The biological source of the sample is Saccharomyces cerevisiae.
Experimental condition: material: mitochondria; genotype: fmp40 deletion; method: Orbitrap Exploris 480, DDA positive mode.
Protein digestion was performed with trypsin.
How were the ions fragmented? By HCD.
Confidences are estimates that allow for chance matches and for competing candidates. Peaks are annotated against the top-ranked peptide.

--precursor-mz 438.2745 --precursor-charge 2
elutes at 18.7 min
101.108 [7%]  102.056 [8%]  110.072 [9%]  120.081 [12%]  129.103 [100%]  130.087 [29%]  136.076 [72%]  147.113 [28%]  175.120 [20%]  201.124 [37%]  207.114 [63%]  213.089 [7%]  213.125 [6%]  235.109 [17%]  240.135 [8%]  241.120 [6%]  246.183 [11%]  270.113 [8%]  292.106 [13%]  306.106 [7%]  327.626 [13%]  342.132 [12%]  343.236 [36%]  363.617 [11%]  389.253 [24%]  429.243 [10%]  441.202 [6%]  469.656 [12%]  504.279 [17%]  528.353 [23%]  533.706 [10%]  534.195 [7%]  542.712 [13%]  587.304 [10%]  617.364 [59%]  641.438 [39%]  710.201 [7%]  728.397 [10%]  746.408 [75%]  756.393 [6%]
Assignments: 129.103 y1-H2O+, 136.076 Y immonium, 207.114 a2+, 641.438 y6+, 343.236 y3+, 130.087 y1-NH3+, 147.113 y1+, 528.353 y5+, 235.109 b2+, 246.183 y2+, 101.108 K immonium
Top hit: AYLGKPVK
How sure: confident
Also possible: none in contention
Mods: none | Chemical formula: C42H70N10O10 | Calculated mass: 874.5276 Da | Error: +7.8 ppm | Backbone bonds with an ion: 5 of 7 | From protein: Import motor subunit, mitochondrial (SSC1, P0CS90) | Position in protein: 157-164 | Taxon: Saccharomyces cerevisiae | Residues whose order the peaks leave open: A1-Y2, G4-K5